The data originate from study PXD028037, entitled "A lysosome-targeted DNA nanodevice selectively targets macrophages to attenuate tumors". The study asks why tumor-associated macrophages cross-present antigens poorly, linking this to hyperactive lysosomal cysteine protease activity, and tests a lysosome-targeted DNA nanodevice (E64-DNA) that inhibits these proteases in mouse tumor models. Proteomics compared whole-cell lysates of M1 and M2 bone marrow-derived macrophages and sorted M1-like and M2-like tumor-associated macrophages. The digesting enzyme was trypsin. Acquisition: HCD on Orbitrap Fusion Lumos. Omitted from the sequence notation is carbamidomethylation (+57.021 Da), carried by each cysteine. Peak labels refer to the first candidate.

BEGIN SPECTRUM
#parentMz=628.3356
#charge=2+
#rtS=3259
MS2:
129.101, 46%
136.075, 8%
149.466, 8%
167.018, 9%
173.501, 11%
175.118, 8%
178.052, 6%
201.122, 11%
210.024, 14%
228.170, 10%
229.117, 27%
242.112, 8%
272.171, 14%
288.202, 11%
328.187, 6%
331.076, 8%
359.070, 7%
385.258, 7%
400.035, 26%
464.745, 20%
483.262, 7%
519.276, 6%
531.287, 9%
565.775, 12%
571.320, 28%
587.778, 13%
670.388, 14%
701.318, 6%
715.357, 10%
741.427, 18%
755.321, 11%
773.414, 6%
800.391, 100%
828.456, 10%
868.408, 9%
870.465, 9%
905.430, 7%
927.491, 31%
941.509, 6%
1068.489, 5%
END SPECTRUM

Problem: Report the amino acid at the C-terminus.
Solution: Arginine [R].

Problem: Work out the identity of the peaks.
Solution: 175.118 -> y1 | 288.202 -> y2 | 531.287 -> y4 | 800.391 -> y7 | 464.745 -> y8^2+ | 229.117 -> b2 | 328.187 -> b3 | 201.122 -> a2

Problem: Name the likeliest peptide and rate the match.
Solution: DLVKPGDENLR
ID confidence: confident
Probably mixed in: GGSQGEAVGELPR, 2+, precursor 628.82. Ions: 272.171 -> y2 | 385.258 -> y3 | 571.320 -> y5 | 670.388 -> y6 | 741.427 -> y7 | 870.465 -> y8 | 927.491 -> y9